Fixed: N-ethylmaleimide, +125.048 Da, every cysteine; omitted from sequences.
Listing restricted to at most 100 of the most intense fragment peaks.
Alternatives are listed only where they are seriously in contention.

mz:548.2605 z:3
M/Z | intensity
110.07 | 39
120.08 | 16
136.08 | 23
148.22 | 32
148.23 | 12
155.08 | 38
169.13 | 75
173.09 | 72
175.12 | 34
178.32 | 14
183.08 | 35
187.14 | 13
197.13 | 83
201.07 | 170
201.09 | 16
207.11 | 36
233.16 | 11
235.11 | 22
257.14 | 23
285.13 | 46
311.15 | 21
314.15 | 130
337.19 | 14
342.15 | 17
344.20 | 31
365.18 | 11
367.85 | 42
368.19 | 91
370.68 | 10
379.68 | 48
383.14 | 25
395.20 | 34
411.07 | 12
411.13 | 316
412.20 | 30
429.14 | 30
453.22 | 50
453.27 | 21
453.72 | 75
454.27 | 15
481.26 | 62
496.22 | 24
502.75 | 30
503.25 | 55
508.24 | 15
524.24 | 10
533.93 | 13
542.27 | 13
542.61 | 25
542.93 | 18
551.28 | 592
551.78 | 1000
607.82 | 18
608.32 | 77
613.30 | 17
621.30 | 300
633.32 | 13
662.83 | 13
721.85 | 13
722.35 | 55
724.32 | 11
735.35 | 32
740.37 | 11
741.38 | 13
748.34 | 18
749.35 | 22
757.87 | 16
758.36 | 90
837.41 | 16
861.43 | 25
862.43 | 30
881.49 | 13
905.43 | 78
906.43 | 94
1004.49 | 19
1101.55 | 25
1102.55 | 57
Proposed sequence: EACIPVFHPEYGR, almost certain, 99%
Modifications: only the fixed ones; Theoretical neutral mass: 1641.7610 Da; Precursor mass error: -0.8 ppm; Intensity explained: 50%; Backbone bonds with an ion: 9 of 12; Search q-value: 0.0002; Observed mass: 1641.760 Da
Assigned peaks: 110.07 = Imm-H | 120.08 = Imm-F | 136.08 = Imm-Y | 169.13 = PV-CO internal | 173.09 = a2+ | 175.12 = y1+ | 183.08 = b2-H2O+ | 197.13 = PV internal | 201.09 = b2+ | 257.14 = FH-CO internal | 285.13 = FH internal | 311.15 = y5++ | 314.15 = CI-CO internal | 342.15 = CI internal | 344.20 = PVF internal | 370.68 = y6-H2O++ | 379.68 = y6++ | 395.20 = y3+ | 411.13 = b3-H2O+ | 429.14 = b3+ | 453.22 = y7++ | 481.26 = PVFH internal | 502.75 = y8++ | 542.27 = y9-H2O++ | 551.28 = y9++ | 607.82 = y10++ | 621.30 = y5+ | 721.85 = y11++ | 758.36 = y6+ | 905.43 = y7+ | 1004.49 = y8+ | 1101.55 = y9+

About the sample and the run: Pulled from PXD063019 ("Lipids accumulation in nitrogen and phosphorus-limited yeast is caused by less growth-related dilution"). Organisms in this study: Yarrowia lipolytica and Rhodotorula toruloides. Conditions of this sample: strain: IFO0880; material: cells; method: label-free data-dependent acquisition, Orbitrap Fusion Lumos. Enzyme: trypsin. Frag. method: HCD.